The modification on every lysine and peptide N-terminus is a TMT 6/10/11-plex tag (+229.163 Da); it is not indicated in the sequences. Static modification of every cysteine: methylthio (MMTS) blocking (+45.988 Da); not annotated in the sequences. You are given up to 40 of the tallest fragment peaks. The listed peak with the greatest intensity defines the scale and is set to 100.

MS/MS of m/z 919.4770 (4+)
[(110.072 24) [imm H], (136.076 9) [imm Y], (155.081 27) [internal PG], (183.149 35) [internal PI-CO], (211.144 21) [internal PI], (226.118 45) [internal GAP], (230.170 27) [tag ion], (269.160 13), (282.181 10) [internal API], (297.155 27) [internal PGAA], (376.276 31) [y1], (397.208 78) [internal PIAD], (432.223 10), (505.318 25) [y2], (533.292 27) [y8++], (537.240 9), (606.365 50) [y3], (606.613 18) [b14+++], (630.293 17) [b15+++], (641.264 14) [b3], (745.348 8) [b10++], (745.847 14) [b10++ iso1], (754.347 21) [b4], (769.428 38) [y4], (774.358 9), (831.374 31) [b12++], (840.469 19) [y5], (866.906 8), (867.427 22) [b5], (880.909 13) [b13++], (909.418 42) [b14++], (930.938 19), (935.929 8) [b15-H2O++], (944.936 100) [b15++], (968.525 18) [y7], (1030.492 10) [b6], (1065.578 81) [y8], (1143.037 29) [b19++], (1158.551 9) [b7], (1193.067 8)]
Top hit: DCFIIYQGHHGDVGAPIADVILPGAAYTEK
Posterior probability: 99%
Other possibilities: -
Modifications: only the fixed ones | Calculated monoisotopic mass: 3673.8679 Da | Precursor error: +3.0 ppm | Backbone bonds with an ion: 18 of 29 | From protein: NADH-ubiquinone oxidoreductase 75 kDa subunit, mitochondrial (NDUFS1, G1T359) | Protein positions: 563-592 | Taxon: Oryctolagus cuniculus | Measured neutral mass: 3673.879 Da

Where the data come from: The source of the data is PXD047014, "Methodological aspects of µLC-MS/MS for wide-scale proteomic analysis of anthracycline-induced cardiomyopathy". This one is from Oryctolagus cuniculus. Digestion of the proteins employed trypsin. The peptide ions were fragmented by HCD; the mass spectrometer was Q Exactive.